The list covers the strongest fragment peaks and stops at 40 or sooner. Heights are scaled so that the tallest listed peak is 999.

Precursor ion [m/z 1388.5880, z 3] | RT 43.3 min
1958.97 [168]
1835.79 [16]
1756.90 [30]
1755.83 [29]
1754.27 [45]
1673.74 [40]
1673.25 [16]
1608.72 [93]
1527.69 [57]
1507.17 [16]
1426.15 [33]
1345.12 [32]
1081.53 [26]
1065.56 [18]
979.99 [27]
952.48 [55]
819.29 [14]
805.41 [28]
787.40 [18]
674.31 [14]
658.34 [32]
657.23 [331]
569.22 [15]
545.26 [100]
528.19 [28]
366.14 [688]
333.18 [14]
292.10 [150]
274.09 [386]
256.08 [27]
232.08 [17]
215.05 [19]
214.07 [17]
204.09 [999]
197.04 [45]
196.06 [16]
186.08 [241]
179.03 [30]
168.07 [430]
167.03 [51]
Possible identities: unassigned

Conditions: Cleaved with trypsin. MS/MS fragmentation: HCD.